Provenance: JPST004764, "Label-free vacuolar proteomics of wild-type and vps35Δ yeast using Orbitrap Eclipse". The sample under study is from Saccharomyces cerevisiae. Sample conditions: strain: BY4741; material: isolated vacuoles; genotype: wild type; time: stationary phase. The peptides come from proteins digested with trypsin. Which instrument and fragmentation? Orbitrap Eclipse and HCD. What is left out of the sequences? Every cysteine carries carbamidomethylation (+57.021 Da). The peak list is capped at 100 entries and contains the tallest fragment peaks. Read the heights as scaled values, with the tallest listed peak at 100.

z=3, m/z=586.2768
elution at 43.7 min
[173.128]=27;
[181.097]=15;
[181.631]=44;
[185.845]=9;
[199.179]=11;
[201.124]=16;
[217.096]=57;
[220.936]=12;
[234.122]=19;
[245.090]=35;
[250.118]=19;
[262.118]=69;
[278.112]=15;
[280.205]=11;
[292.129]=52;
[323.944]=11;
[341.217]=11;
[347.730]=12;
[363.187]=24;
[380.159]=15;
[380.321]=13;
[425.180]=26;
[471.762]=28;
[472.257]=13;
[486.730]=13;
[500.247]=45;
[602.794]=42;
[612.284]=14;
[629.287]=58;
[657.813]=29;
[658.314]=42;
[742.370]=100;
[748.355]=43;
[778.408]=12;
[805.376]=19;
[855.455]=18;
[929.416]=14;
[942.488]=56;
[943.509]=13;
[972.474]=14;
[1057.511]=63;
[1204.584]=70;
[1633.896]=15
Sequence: FNYQFDSIIEHSEK 99%
Formula: C80H113N19O26 | Error: -1.0 ppm | Share of listed intensity explained: 71% | Bond coverage: 11 of 13 | From protein: Sphingolipid long chain base-responsive protein PIL1 (PIL1, P53252) | Taxon: Saccharomyces cerevisiae | Order not fixed by the main ion series: S12-K14
Marked peaks: 742.370: y6 | 1204.584: y10 | 262.118: b2 | 1057.511: y9 | 629.287: y5 | 942.488: y8 | 292.129: int YQ | 500.247: y4 | 748.355: y12 2+ | 658.314: y11-NH3 2+ | 602.794: y10 2+ | 245.090: b2-NH3 | 657.813: y11-H2O 2+ | 173.128: int SI-CO | 425.180: b3 | 363.187: y3 | 805.376: y13 2+ | 234.122: a2 | 250.118: int NY-CO | 855.455: y7 | 201.124: int SI | 278.112: int NY